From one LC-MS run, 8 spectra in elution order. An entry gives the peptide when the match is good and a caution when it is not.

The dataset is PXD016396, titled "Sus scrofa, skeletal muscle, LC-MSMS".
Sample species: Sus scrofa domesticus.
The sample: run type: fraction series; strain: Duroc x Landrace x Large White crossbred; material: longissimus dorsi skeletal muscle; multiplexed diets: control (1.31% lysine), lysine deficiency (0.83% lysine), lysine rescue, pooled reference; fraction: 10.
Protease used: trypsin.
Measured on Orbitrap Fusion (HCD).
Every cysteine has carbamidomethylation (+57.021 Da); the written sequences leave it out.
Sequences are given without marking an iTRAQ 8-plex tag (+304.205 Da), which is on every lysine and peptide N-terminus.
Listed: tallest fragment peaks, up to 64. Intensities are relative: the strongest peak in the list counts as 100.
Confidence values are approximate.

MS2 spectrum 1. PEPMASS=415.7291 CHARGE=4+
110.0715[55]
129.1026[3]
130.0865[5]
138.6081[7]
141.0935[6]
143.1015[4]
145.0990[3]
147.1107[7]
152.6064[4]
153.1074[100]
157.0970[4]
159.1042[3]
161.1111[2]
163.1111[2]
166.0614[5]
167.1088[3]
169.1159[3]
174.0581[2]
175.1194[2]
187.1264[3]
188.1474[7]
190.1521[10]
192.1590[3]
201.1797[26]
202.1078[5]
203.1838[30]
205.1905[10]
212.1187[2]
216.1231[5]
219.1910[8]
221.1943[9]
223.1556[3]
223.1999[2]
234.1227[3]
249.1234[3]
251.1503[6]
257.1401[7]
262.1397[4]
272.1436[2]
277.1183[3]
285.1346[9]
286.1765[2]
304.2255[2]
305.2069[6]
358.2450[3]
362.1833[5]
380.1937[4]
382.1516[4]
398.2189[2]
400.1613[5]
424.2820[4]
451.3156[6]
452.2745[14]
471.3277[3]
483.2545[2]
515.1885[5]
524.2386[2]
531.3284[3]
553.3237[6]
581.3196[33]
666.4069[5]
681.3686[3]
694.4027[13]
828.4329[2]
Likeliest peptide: FEIHFDDK at M+1, probability 0.99
Modified residues: only the fixed ones
Peaks accounted for:
| m/z | ion |
|---|---|
| 451.32 | y(1)+ |
| 681.37 | y(3)+ |
| 828.43 | y(4)+ |
| 483.25 | y(5)++ |
| 452.27 | b(1)+ |
| 581.32 | b(2)+ |
| 694.40 | b(3)+ |
| 424.28 | a(1)+ |
| 553.32 | a(2)+ |
| 666.41 | a(3)+ |
| 398.22 | int. IHF |
| 400.16 | int. HFD |
| 515.19 | int. HFDD |
| 110.07 | immonium H |

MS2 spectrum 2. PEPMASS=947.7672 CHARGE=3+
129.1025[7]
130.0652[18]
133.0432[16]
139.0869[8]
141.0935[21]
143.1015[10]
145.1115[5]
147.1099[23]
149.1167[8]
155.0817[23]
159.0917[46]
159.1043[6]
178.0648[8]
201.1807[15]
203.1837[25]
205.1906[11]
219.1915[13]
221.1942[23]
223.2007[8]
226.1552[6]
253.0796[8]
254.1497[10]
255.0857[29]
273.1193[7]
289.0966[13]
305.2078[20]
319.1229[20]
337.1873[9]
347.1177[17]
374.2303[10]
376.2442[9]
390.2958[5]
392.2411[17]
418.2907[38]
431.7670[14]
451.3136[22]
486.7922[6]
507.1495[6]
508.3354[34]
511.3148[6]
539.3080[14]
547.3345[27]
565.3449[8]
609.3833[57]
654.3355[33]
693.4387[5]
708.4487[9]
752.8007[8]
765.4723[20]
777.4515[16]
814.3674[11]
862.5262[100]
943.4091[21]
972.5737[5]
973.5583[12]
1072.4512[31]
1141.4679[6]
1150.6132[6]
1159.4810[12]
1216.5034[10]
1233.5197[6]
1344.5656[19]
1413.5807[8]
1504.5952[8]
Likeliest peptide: SFDCEESGQCWCQPGVTGK at M+1, probability 0.99
Modified residues: only the fixed ones
Peaks accounted for:
| m/z | ion |
|---|---|
| 451.31 | y(1)+ |
| 508.34 | y(2)+ |
| 609.38 | y(3)+ |
| 708.45 | y(4)+ |
| 765.47 | y(5)+ |
| 862.53 | y(6)+ |
| 431.77 | y(6)++ |
| 1150.61 | y(8)+ |
| 392.24 | b(1)+ |
| 539.31 | b(2)+ |
| 654.34 | b(3)+ |
| 814.37 | b(4)+ |
| 943.41 | b(5)+ |
| 1072.45 | b(6)+ |
| 1159.48 | b(7)+ |
| 1216.50 | b(8)+ |
| 1344.57 | b(9)+ |
| 1504.60 | b(10)+ |
| 374.23 | y(5)-H2O++ |
| 972.57 | y(7)-H2O+ |
| 973.56 | y(7)-NH3+ |
| 486.79 | y(7)-H2O++ |
| 1141.47 | b(7)-H2O+ |
| 511.31 | a(2)+ |
| 155.08 | int. PG |
| 254.15 | int. PGV |
| 273.12 | int. SGQ |
| 289.10 | int. QC |
| 319.12 | int. CW-CO |
| 347.12 | int. CW |
| 133.04 | immonium C(cam) |
| 159.09 | immonium W |

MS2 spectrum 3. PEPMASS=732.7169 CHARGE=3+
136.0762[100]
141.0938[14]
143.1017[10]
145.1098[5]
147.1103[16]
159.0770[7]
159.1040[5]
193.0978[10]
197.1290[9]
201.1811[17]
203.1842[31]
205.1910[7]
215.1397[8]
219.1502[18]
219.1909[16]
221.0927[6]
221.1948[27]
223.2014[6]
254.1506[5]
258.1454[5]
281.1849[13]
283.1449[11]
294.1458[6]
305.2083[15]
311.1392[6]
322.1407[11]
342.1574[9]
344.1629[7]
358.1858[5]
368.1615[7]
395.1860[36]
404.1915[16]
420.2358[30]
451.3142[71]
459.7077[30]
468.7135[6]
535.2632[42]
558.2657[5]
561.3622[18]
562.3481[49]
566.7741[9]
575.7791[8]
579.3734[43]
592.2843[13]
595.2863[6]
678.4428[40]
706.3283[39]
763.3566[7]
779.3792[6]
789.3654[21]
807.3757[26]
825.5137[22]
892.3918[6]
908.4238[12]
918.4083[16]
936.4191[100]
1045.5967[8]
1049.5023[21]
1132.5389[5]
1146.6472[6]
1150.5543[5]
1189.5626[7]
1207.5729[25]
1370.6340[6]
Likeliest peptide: DDGNTEITGYFVQK at M+1, probability 0.99
Modified residues: only the fixed ones
Peaks accounted for:
| m/z | ion |
|---|---|
| 451.31 | y(1)+ |
| 579.37 | y(2)+ |
| 678.44 | y(3)+ |
| 825.51 | y(4)+ |
| 1045.60 | y(6)+ |
| 1146.65 | y(7)+ |
| 420.24 | b(1)+ |
| 535.26 | b(2)+ |
| 592.28 | b(3)+ |
| 706.33 | b(4)+ |
| 807.38 | b(5)+ |
| 936.42 | b(6)+ |
| 1049.50 | b(7)+ |
| 1150.55 | b(8)+ |
| 1207.57 | b(9)+ |
| 1370.63 | b(10)+ |
| 561.36 | y(2)-H2O+ |
| 562.35 | y(2)-NH3+ |
| 789.37 | b(5)-H2O+ |
| 918.41 | b(6)-H2O+ |
| 1132.54 | b(8)-H2O+ |
| 1189.56 | b(9)-H2O+ |
| 779.38 | a(5)+ |
| 908.42 | a(6)+ |
| 159.08 | int. TG |
| 193.10 | int. GY-CO |
| 197.13 | int. IT-H2O |
| 215.14 | int. IT |
| 221.09 | int. GY |
| 283.14 | int. YF-CO |
| 311.14 | int. YF |
| 322.14 | int. TGY |
| 368.16 | int. GYF |
| 136.08 | immonium Y |

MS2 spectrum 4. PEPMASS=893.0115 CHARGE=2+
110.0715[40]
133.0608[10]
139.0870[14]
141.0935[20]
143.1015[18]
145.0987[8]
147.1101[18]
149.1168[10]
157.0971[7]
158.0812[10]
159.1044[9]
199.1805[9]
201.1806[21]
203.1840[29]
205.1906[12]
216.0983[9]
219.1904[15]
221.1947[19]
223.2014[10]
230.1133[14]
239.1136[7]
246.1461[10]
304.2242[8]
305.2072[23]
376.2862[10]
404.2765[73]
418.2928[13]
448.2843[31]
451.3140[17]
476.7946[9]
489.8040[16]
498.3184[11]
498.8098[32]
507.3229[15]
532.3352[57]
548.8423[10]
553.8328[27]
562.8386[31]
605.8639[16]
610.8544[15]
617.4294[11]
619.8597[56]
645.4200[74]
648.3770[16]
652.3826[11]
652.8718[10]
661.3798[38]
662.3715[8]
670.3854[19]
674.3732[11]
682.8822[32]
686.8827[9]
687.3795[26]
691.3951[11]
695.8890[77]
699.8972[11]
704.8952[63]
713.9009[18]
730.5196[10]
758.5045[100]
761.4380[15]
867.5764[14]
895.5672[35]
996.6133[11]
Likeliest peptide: VQLLHTQNTSLIN, probability 0.99
Modified residues: only the fixed ones
Peptide ends: one end was not made by the enzyme
Peaks accounted for:
| m/z | ion |
|---|---|
| 133.06 | y(1)+ |
| 246.15 | y(2)+ |
| 404.28 | b(1)+ |
| 532.34 | b(2)+ |
| 645.42 | b(3)+ |
| 758.50 | b(4)+ |
| 895.57 | b(5)+ |
| 996.61 | b(6)+ |
| 498.81 | b(6)++ |
| 562.84 | b(7)++ |
| 619.86 | b(8)++ |
| 670.39 | b(9)++ |
| 713.90 | b(10)++ |
| 489.80 | b(6)-H2O++ |
| 553.83 | b(7)-H2O++ |
| 610.85 | b(8)-H2O++ |
| 661.38 | b(9)-H2O++ |
| 704.90 | b(10)-H2O++ |
| 761.44 | b(11)-H2O++ |
| 376.29 | a(1)+ |
| 617.43 | a(3)+ |
| 216.10 | int. NT |
| 230.11 | int. TQ |
| 239.11 | int. HT |
| 110.07 | immonium H |

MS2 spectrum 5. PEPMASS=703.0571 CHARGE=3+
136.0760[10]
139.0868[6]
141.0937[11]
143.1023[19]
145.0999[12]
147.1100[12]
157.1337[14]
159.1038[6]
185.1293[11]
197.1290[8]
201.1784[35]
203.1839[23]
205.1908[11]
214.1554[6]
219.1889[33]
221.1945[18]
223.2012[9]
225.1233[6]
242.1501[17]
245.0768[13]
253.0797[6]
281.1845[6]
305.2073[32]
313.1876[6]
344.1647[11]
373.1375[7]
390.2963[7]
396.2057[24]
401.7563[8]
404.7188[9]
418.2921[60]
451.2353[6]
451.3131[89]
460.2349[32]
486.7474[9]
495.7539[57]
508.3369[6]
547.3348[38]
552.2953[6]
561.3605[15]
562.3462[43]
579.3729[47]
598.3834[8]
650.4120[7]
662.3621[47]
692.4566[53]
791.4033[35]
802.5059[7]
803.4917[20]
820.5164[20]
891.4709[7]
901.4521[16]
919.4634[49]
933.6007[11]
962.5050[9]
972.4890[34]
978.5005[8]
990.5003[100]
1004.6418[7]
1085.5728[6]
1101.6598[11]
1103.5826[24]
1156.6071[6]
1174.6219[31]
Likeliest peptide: unknown

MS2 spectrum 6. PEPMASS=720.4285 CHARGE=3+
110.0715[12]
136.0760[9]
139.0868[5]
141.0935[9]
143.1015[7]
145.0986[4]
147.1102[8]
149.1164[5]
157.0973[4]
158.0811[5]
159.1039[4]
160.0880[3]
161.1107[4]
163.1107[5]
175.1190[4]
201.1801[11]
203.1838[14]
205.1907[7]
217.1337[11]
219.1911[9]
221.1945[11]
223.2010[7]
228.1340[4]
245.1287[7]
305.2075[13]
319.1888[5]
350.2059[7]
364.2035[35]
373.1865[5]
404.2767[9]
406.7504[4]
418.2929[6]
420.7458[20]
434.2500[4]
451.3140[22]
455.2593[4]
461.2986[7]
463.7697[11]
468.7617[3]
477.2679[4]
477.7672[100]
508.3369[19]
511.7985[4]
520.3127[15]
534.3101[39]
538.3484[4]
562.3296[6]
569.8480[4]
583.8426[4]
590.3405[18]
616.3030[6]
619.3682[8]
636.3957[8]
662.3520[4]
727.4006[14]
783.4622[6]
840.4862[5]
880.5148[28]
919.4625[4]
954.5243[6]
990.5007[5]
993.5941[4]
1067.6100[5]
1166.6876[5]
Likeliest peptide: VGEHLNLVIPFQGK, probability 0.99
Modified residues: only the fixed ones
Peaks accounted for:
| m/z | ion |
|---|---|
| 451.31 | y(1)+ |
| 508.34 | y(2)+ |
| 636.40 | y(3)+ |
| 783.46 | y(4)+ |
| 880.51 | y(5)+ |
| 993.59 | y(6)+ |
| 404.28 | b(1)+ |
| 461.30 | b(2)+ |
| 590.34 | b(3)+ |
| 727.40 | b(4)+ |
| 364.20 | b(4)++ |
| 840.49 | b(5)+ |
| 420.75 | b(5)++ |
| 954.52 | b(6)+ |
| 477.77 | b(6)++ |
| 1067.61 | b(7)+ |
| 534.31 | b(7)++ |
| 1166.69 | b(8)+ |
| 583.84 | b(8)++ |
| 619.37 | y(3)-NH3+ |
| 468.76 | b(6)-H2O++ |
| 217.13 | int. PF-CO |
| 228.13 | int. LN |
| 245.13 | int. PF |
| 373.19 | int. PFQ |
| 110.07 | immonium H |

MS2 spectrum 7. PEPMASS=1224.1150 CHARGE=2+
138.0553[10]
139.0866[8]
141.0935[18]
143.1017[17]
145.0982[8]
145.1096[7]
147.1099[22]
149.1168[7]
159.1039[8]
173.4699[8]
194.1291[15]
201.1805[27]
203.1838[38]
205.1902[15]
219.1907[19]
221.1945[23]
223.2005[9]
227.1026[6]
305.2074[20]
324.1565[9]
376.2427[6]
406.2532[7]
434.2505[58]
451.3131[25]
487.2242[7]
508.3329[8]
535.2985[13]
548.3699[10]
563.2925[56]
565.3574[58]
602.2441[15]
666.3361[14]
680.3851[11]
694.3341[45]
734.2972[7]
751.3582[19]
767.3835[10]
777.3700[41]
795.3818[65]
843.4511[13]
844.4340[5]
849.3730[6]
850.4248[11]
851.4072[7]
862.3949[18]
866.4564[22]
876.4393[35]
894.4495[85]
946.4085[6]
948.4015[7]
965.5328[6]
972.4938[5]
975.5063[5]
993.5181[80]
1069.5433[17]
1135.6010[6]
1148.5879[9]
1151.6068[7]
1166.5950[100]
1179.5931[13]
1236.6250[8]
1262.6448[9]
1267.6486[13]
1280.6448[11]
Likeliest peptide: EEMTVVWTPPEYDGGK at M+1, probability 0.99
Modified residues: only the fixed ones
Peaks accounted for:
| m/z | ion |
|---|---|
| 451.31 | y(1)+ |
| 508.33 | y(2)+ |
| 565.36 | y(3)+ |
| 680.39 | y(4)+ |
| 843.45 | y(5)+ |
| 972.49 | y(6)+ |
| 1069.54 | y(7)+ |
| 1166.60 | y(8)+ |
| 1267.65 | y(9)+ |
| 434.25 | b(1)+ |
| 563.29 | b(2)+ |
| 694.33 | b(3)+ |
| 795.38 | b(4)+ |
| 894.45 | b(5)+ |
| 993.52 | b(6)+ |
| 1179.59 | b(7)+ |
| 1280.64 | b(8)+ |
| 1148.59 | y(8)-H2O+ |
| 777.37 | b(4)-H2O+ |
| 876.44 | b(5)-H2O+ |
| 975.51 | b(6)-H2O+ |
| 1262.64 | b(8)-H2O+ |
| 406.25 | a(1)+ |
| 535.30 | a(2)+ |
| 666.34 | a(3)+ |
| 767.38 | a(4)+ |
| 866.46 | a(5)+ |
| 1151.61 | a(7)+ |
| 227.10 | int. PE |
| 324.16 | int. PPE |
| 602.24 | int. PPEYD |

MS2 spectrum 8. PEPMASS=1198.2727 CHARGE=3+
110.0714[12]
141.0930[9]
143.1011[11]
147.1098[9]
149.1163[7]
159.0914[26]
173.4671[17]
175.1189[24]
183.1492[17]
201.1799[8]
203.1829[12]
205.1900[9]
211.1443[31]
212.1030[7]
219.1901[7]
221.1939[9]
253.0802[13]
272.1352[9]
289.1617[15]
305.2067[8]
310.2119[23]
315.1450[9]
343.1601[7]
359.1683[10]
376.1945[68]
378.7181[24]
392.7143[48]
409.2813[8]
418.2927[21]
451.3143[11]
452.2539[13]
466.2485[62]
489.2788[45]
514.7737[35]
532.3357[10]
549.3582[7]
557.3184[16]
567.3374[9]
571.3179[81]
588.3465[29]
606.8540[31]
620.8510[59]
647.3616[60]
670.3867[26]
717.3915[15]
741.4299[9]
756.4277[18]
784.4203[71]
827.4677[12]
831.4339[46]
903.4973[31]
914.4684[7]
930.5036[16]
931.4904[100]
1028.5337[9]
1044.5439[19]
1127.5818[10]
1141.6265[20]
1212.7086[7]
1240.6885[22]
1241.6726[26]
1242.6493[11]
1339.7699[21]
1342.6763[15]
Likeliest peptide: LNDHFPLVVWQTGSGTQTNM[+15.9949]NVNEVISNR at M+2, probability 0.90; LNDHFPLVVW[+15.9949]QTGSGTQTNMNVNEVISNR at M+2, probability 0.05
Modified residues: oxidation on M20
Peaks accounted for under the best match:
| m/z | ion |
|---|---|
| 175.12 | y(1)+ |
| 289.16 | y(2)+ |
| 376.19 | y(3)+ |
| 489.28 | y(4)+ |
| 588.35 | y(5)+ |
| 717.39 | y(6)+ |
| 831.43 | y(7)+ |
| 930.50 | y(8)+ |
| 1044.54 | y(9)+ |
| 418.29 | b(1)+ |
| 532.34 | b(2)+ |
| 647.36 | b(3)+ |
| 784.42 | b(4)+ |
| 392.71 | b(4)++ |
| 931.49 | b(5)+ |
| 466.25 | b(5)++ |
| 1028.53 | b(6)+ |
| 514.77 | b(6)++ |
| 1141.63 | b(7)+ |
| 571.32 | b(7)++ |
| 1240.69 | b(8)+ |
| 620.85 | b(8)++ |
| 1339.77 | b(9)+ |
| 670.39 | b(9)++ |
| 827.47 | b(11)++ |
| 272.14 | y(2)-NH3+ |
| 359.17 | y(3)-NH3+ |
| 1127.58 | y(10)-CH4SO+ |
| 1342.68 | y(12)-CH4SO+ |
| 914.47 | b(5)-NH3+ |
| 756.43 | a(4)+ |
| 903.50 | a(5)+ |
| 1212.71 | a(8)+ |
| 183.15 | int. PL-CO |
| 211.14 | int. PL |
| 310.21 | int. PLV |
| 315.15 | int. WQ |
| 343.16 | int. VNE |
| 409.28 | int. PLVV |
| 110.07 | immonium H |
| 159.09 | immonium W |